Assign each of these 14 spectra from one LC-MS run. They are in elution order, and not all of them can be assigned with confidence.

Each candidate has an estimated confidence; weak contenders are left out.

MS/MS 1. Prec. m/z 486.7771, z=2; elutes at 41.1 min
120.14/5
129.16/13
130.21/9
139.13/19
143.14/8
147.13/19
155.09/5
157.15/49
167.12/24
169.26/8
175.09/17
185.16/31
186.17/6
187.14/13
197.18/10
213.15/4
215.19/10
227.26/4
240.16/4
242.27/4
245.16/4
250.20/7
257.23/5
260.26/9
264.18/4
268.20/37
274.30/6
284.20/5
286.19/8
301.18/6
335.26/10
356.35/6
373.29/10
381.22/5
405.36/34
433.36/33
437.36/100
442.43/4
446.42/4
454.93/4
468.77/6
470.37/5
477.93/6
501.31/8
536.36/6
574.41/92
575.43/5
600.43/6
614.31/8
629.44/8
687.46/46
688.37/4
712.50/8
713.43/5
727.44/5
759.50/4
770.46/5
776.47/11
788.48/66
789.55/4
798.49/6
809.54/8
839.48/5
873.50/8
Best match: [+26.0157]-ASTISNVVR
Match probability: 85%
Competing matches: anything else (15%)
Intensity explained: 50%
Cleavages seen: 6 of 8
Fragment assignments:
y1 175.09
y2 274.30
y3 373.29
y5 574.41
y6 687.46
y7 788.48
b2 185.16
b3 286.19
b6 600.43
b8 798.49
y2-NH3 257.23
y3-NH3 356.35
y4-NH3 470.37
y6-H2O(2+) 335.26
b2-H2O 167.12
b3-H2O 268.20
b4-H2O 381.22
a2 157.15
parent-H2O(2+) 477.93
y5 13C 575.43
y6 13C 688.37
y7 13C 789.55

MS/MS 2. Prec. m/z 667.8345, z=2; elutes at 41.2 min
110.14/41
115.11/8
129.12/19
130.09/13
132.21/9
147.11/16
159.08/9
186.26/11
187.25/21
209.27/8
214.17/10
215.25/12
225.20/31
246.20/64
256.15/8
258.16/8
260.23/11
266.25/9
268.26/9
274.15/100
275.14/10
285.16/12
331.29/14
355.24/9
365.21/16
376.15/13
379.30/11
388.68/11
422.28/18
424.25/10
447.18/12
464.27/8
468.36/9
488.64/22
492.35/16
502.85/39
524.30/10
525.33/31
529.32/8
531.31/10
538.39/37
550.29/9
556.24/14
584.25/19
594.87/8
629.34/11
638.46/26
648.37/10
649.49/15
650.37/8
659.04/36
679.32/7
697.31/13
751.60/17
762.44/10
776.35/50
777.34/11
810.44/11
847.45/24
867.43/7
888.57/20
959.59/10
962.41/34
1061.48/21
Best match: HSC[+47.9847]AHLLGHAIK
Match probability: 90%
Chemical formula: C56H91N19O17S
Intensity explained: 37%
Cleavages seen: 10 of 11
Fragment assignments:
y1 147.11
y2 260.23
y3 331.29
y4 468.36
y5 525.33
y6 638.46
y7 751.60
y8 888.57
y9 959.59
b2 225.20
b3 376.15
b4 447.18
b5 584.25
b6 697.31
b7 810.44
b8 867.43
b9(2+) 502.85
b10(2+) 538.39
y1-H2O 129.12
b6-H2O 679.32
b10-H2O(2+) 529.32
a5 556.24
parent-H2O(2+) 659.04

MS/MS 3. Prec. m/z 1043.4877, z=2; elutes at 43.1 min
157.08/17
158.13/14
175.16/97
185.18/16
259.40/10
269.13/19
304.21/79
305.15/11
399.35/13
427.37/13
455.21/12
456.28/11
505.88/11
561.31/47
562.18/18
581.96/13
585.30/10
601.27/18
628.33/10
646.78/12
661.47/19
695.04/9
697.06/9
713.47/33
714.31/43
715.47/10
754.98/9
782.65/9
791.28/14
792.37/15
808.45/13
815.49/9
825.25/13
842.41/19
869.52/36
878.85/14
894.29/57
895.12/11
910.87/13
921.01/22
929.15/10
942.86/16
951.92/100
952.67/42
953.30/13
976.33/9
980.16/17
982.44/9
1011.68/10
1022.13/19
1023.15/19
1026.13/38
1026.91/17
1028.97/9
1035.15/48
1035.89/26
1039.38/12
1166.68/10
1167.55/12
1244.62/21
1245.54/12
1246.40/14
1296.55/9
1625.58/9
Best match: ALN[+0.9840]REEQPVQETEQEER
Match probability: 95%
Chemical formula: C84H136N26O36
Intensity explained: 44%
Cleavages seen: 11 of 16
Fragment assignments:
y1 175.16
y2 304.21
y4 561.31
y6 791.28
y10 1244.62
y14(2+) 894.29
y15(2+) 951.92
b2 185.18
b4 456.28
b5 585.30
b6 714.31
b7 842.41
b10 1166.68
a2 or y1-H2O 157.08
y4 13C 562.18
b6 13C 715.47
y10 13C 1245.54

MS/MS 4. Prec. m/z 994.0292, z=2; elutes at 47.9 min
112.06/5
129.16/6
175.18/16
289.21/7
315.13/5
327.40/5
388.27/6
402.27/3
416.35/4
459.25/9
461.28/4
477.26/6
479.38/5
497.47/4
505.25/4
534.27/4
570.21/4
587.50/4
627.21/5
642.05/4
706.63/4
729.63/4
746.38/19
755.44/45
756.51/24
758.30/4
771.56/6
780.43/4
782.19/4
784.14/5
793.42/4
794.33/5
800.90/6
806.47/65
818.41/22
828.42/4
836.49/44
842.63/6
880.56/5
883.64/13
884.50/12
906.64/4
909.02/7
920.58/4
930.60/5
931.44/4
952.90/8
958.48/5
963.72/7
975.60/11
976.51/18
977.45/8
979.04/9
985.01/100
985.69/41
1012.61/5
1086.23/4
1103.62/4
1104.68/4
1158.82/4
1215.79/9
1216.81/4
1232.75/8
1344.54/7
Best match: unidentified

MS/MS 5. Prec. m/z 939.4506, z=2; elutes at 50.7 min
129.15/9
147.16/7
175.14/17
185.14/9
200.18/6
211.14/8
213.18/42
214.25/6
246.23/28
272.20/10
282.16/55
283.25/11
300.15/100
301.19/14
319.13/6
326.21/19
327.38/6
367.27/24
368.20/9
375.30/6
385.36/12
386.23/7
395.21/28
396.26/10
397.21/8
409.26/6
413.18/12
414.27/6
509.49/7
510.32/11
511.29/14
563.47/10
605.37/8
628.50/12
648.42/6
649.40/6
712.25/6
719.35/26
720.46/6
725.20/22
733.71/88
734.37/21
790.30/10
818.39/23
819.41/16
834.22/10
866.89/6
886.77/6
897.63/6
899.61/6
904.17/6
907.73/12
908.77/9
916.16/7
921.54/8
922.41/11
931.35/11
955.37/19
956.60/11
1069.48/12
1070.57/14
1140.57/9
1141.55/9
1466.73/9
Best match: [+26.0157]-ADSLPLDANHVNTEEAR
Match probability: 90%
Intensity explained: 55%
Cleavages seen: 12 of 16
Fragment assignments:
y1 175.14
y2 246.23
y3 375.30
y6 719.35
y7 818.39
y8 955.37
y9 1069.48
y10 1140.57
y13(2+) 733.71
b2 213.18
b3 300.15
b4 413.18
b5 510.32
b3-H2O 282.16
b4-H2O 395.21
b11-H2O 1141.55
a2 185.14
a3 272.20
y11(2+) or b12-H2O(2+) 628.50
b4-H2O 13C 396.26

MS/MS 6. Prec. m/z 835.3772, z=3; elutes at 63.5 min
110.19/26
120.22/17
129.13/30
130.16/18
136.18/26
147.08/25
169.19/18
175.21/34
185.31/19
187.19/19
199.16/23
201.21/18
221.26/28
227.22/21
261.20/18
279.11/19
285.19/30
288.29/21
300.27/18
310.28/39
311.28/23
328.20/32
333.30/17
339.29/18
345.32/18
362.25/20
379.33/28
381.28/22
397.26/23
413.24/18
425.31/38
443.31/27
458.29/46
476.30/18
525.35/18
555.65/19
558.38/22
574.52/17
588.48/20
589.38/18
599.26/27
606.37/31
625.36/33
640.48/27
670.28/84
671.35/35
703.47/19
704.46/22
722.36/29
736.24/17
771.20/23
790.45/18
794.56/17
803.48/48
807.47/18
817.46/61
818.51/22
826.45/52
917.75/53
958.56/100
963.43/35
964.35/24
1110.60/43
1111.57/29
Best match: M[+15.9949]HQDAAPPDSVEVFC[+57.0215]YSQHLR as its M+1 isotope
Match probability: 99%
Chemical formula: C107H159N31O35S2
Intensity explained: 36%
Cleavages seen: 11 of 20
Fragment assignments:
y1 175.21
y2 288.29
y3 425.31
y5 640.48
y6 803.48
y7 963.43
y8 1110.60
y15(2+) 917.75
b2 285.19
b3 413.24
b5 599.26
b5(2+) 300.27
b6 670.28
b11-H2O(2+) 574.52
imm. H 110.19
imm. F 120.22
imm. Y 136.18
b6 13C 671.35
y7 13C 964.35
y8 13C 1111.57

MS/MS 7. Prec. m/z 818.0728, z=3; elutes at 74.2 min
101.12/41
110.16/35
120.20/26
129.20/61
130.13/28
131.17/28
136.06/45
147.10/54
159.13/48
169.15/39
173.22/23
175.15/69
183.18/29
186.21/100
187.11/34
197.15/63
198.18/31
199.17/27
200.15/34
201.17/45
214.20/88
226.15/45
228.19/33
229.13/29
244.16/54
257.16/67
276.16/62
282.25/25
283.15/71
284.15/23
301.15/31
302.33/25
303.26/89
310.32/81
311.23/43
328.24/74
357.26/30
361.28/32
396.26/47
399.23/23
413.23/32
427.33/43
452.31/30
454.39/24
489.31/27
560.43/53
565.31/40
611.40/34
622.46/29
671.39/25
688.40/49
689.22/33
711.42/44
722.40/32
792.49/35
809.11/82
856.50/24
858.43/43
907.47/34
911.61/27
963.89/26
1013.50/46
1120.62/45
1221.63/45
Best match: GAQAVVSQHLGDLSDDGIQAQWR as its M+1 isotope
Match probability: 98%
Chemical formula: C104H163N33O36
Intensity explained: 26%
Cleavages seen: 11 of 22
Fragment assignments:
y1 175.15
y2 361.28
y3 489.31
y4 560.43
y5 688.40
y7 858.43
y17(2+) 963.89
b2 129.20
b3 257.16
b4 328.24
b5 427.33
y5-NH3 671.39
a2 101.12
a5 399.23
imm. H 110.16
imm. W 159.13

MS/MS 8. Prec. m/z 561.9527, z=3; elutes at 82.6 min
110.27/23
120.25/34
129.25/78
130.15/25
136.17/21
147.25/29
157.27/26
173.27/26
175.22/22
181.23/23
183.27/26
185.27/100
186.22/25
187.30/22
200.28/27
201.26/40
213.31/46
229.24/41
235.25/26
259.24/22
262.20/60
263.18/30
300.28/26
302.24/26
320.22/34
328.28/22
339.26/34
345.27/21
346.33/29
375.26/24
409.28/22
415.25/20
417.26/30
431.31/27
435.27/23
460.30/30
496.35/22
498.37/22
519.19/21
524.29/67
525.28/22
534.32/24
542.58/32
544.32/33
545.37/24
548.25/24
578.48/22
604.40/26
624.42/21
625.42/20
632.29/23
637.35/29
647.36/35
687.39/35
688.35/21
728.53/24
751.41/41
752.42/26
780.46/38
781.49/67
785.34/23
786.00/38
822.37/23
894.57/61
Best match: LVDFTALTANLDM[+15.9949]SR as its M+1 isotope
Match probability: 99%
Chemical formula: C72H119N19O25S
Intensity explained: 31%
Cleavages seen: 11 of 14
Fragment assignments:
y1 175.22
y2 262.20
y3 409.28
y4 524.29
y5 637.35
y6 751.41
y7 822.37
y14(2+) 785.34
b2 213.31
b3 328.28
b6 647.36
b8(2+) 431.31
a2 185.27
a3 300.28
imm. F 120.25
y4 13C 525.28
y6 13C 752.42

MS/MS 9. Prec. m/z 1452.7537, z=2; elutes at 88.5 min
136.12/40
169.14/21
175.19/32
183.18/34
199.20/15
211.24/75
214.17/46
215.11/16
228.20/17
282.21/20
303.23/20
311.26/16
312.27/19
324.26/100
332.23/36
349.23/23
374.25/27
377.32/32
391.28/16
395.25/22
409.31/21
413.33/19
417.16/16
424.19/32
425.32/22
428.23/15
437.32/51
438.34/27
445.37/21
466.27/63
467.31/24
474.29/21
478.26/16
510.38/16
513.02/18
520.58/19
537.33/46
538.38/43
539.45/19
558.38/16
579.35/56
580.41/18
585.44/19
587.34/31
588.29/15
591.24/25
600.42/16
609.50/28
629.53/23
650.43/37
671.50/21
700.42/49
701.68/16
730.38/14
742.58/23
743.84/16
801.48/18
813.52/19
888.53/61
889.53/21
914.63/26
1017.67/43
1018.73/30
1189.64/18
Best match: AAAYPLLLTPETTTAEAGDEPVLIYQR as its M+1 isotope
Match probability: 99%
Chemical formula: C131H207N31O43
Intensity explained: 38%
Cleavages seen: 14 of 26
Fragment assignments:
y1 175.19
y2 303.23
y3 466.27
y4 579.35
y7 888.53
y8 1017.67
y10 1189.64
b3 214.17
b4 377.32
b5 474.29
b6 587.34
b7 700.42
b8 813.52
b9 914.63
a4 349.23
imm. Y 136.12
y3 13C 467.31
y4 13C 580.41
b6 13C 588.29
y7 13C 889.53
y8 13C 1018.73

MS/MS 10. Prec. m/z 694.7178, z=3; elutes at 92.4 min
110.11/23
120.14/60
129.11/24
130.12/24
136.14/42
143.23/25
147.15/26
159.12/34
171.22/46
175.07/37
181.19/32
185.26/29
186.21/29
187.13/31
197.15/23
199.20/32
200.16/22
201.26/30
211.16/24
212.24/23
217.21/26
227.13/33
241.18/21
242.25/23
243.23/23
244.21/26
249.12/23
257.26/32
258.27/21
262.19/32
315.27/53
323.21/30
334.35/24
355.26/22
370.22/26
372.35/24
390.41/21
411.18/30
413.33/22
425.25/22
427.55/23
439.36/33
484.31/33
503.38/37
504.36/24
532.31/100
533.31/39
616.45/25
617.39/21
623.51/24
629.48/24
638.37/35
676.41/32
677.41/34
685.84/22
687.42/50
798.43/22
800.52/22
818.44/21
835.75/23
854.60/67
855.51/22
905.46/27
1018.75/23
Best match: RDLFPPQIADQLALLQDK as its M+1 isotope
Match probability: 99%
Chemical formula: C94H153N25O28
Intensity explained: 35%
Cleavages seen: 11 of 17
Fragment assignments:
y1 147.15
y2 262.19
y4 503.38
y5 616.45
y6 687.42
y7 800.52
y16(2+) 905.46
b4 532.31
b5 629.48
b5(2+) 315.27
b7 854.60
b8(2+) 484.31
a1 or y1-H2O 129.11
a2 or y2-H2O 244.21
imm. F 120.14
b4 13C 533.31
b7 13C 855.51

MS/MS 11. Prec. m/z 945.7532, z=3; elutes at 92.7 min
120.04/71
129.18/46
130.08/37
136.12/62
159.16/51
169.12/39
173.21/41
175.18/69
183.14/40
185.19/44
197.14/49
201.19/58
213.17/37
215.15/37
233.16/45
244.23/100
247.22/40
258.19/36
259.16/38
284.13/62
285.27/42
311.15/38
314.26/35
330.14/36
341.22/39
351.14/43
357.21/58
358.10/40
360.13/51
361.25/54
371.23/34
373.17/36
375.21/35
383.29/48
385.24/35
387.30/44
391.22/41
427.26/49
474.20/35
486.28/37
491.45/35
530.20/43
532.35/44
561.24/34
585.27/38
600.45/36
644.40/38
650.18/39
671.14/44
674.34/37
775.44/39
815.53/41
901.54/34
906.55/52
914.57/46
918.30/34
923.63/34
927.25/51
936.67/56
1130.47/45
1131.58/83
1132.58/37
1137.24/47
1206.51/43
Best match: FVLMNTEEQDC[+57.0215]GFNGGEMTLSLADR as its M+1 isotope
Match probability: 90%
Chemical formula: C118H184N32O43S3
Intensity explained: 18%
Cleavages seen: 10 of 24
Fragment assignments:
y1 175.18
y3 361.25
y4 474.20
y5 561.24
y6 674.34
y7 775.44
y8 906.55
b2 247.22
b3 360.13
b4 491.45
imm. F 120.04

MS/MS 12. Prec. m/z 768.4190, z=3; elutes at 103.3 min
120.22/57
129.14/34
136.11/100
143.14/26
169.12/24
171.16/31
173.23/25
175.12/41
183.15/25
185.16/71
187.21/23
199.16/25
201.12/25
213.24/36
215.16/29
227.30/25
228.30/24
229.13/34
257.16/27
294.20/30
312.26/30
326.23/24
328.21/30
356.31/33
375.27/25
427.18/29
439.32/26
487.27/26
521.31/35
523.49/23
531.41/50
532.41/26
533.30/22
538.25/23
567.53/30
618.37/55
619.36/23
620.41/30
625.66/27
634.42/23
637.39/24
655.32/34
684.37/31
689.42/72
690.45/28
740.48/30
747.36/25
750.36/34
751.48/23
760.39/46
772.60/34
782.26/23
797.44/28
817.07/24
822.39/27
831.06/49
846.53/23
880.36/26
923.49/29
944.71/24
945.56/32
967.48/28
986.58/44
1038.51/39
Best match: AGAGVSIVNPLTALDYAASGVTVR as its M+1 isotope
Match probability: 99%
Chemical formula: C101H168N28O33
Intensity explained: 34%
Cleavages seen: 12 of 23
Fragment assignments:
y1 175.12
y3 375.27
y5 531.41
y6 618.37
y7 689.42
y8 760.39
y9 923.49
y10 1038.51
b2 129.14
b4 257.16
b5 356.31
b8 655.32
b7-H2O 538.25
b8-H2O 637.39
b13-H2O(2+) 567.53
a5 or b8(2+) 328.21
imm. Y 136.11
y6 13C 619.36

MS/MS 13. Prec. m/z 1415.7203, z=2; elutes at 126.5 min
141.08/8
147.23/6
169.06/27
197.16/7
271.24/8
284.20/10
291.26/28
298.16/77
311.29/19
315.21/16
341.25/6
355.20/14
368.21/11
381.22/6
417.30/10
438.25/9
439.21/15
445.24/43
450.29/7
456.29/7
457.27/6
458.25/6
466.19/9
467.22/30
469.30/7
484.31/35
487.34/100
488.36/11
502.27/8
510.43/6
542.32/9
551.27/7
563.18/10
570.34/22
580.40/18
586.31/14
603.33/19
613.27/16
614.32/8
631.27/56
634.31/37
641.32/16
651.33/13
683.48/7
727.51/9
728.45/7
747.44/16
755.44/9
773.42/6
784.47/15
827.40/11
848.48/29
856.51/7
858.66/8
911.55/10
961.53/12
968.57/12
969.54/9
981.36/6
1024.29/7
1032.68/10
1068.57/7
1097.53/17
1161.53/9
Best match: GEPAEFPVNGVIAGW[+31.9898]IEALTLM[+15.9949]PVGSK
Match probability: 85%
Competing matches: anything else (15%)
Chemical formula: C128H200N30O40S
Intensity explained: 50%
Cleavages seen: 15 of 26
Fragment assignments:
y1 147.23
y3 291.26
y5 487.34
y6 634.31
y7 747.44
y8 848.48
y9 961.53
y10 1032.68
y11 1161.53
b3 284.20
b4 355.20
b5 484.31
b6 631.27
b8 827.40
b11 1097.53
y5-H2O 469.30
y16-H2O(2+) 858.66
b2-H2O 169.06
b5-H2O 466.19
b6-H2O 613.27
b10-NH3 981.36
a5 456.29
a6 603.33
y5 13C 488.36
b6-H2O 13C 614.32

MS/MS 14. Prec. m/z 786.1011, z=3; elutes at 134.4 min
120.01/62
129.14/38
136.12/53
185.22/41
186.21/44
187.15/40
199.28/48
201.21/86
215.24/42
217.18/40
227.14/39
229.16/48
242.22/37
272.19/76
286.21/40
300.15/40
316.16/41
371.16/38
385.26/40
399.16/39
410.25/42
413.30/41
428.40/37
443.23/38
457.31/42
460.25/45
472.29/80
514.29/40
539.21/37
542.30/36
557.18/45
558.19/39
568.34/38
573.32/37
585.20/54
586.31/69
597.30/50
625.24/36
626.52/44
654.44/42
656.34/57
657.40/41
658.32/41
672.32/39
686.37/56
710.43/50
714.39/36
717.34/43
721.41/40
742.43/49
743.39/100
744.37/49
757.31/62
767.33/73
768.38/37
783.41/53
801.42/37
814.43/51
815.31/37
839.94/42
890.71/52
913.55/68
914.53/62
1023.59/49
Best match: unknown

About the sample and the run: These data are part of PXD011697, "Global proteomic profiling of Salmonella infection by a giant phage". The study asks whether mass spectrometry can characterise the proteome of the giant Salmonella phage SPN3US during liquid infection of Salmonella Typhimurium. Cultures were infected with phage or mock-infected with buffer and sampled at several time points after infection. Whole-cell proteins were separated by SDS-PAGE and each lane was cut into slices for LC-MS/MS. Sample details: organism: Salmonella enterica serovar Typhimurium; material: cells; medium: M9CA medium with glucose. The enzyme used for digestion was trypsin. Acquired on Orbitrap Fusion Lumos. Fragment m/z values are accurate only to about 0.5.